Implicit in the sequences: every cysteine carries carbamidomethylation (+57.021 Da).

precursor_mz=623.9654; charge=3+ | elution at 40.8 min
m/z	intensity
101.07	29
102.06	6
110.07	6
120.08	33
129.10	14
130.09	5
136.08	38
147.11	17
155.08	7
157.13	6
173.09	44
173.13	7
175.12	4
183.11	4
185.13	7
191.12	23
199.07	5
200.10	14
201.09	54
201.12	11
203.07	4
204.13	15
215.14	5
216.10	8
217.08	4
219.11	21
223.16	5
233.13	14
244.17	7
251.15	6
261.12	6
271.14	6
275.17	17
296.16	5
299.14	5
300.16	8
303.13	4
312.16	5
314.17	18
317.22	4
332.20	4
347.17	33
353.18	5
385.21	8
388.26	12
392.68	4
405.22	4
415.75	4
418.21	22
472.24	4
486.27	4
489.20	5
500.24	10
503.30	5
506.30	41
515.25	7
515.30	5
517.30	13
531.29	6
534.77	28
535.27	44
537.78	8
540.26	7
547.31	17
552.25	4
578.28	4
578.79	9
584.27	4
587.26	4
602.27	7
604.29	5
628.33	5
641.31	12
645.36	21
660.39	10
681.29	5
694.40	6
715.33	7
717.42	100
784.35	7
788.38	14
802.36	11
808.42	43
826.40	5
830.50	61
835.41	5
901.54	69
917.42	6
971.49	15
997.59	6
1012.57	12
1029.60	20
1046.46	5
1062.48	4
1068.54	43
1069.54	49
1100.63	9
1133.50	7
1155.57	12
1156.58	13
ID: AELADSQSPYYQELAGK
Confidence in the match: 0.99
Other possibilities: n/a
Chemical formula: C82H124N20O30 | Calculated mass: 1868.8792 Da | Precursor mass error: -2.6 ppm | Intensity explained: 43% | Cleavages seen: 15 of 16 | Source protein: Interphotoreceptor matrix proteoglycan 1 (IMPG1, Q17R60) | Protein's organism: Homo sapiens | Residues the ladder does not order: A1-E2
Fragment ions: 101.07 [Q immonium], 102.06 [E immonium], 129.10 [y1-H2O], 130.09 [y1-NH3], 136.08 [Y immonium], 147.11 [y1], 173.09 [a2], 201.09 [b2], 204.13 [y2], 275.17 [y3], 296.16 [b3-H2O], 300.16 [LAD internal], 303.13 [SQS internal], 314.17 [b3], 385.21 [b4], 388.26 [y4], 472.24 [a5], 500.24 [b5], 517.30 [y5], 534.77 [y9^2], 552.25 [PYYQ internal], 578.28 [y10^2], 587.26 [b6], 628.33 [y6-NH3], 645.36 [y6], 681.29 [PYYQE internal], 715.33 [b7], 784.35 [b8-H2O], 802.36 [b8], 808.42 [y7], 826.40 [y15-H2O^2], 835.41 [y15^2], 971.49 [y8], 1062.48 [b10], 1068.54 [y9], 1069.54 [y9 M+1], 1155.57 [y10], 1156.58 [y10 M+1]

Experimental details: organism=Homo sapiens. Sample details: clinical group: histologically normal; time: adult; material: retina; extract: SDS-PAGE gel protein fractionation; method: gel fractionation, LTQ Orbitrap Velos; fraction: 06. The digest was prepared with trypsin. The data were collected using HCD fragmentation.